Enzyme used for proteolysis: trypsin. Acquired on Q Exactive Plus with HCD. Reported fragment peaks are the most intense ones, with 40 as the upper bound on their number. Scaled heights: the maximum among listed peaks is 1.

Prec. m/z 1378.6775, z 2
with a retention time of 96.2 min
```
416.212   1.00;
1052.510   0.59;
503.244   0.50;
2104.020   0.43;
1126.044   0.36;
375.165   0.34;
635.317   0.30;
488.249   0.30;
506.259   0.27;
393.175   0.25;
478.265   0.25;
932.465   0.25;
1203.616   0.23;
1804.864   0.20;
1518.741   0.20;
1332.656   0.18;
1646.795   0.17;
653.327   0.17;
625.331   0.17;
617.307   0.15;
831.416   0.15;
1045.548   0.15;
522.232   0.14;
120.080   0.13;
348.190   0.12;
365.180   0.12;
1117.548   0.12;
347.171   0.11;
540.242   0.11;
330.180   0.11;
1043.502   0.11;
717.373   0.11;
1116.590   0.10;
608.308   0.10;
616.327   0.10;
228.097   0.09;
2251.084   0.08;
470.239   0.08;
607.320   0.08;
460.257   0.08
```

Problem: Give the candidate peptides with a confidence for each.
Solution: GTSFIFPTTGTGAWESALTNTLSPGDK (high)

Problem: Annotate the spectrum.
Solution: 416.212 y4, 503.244 y5, 616.327 y6, 717.373 y7, 831.416 y8, 932.465 y9, 1045.548 y10, 1116.590 y11, 1203.616 y12, 1332.656 y13, 1518.741 y14, 1646.795 y16, 1804.864 y18, 2104.020 y21, 1052.510 y21++, 2251.084 y22, 1126.044 y22++, 393.175 b4, 506.259 b5, 653.327 b6, 1043.502 y21-H2O++, 228.097 b3-H2O, 375.165 b4-H2O, 488.249 b5-H2O, 635.317 b6-H2O, 365.180 a4, 478.265 a5, 625.331 a6, 330.180 int. SFI-H2O, 348.190 int. SFI, 120.080 imm(F)

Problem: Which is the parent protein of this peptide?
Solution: alanine--glyoxylate transaminase (Mp_1g21010, A0AAF6ASH8), residues 61 to 87; it is shared, with other genes numbering 1.

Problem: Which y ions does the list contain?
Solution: y4, y5, y6, y7, y8, y9, y10, y11, y12, y13, y14, y16, y18, y21 and y22.

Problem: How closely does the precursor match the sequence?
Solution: Compared with the calculated m/z (1378.6743), the error amounts to +2.3 ppm.

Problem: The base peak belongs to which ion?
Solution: The peak at m/z 416.212 is assigned to y4, which represents the last 4 residues (PGDK), charge 1+.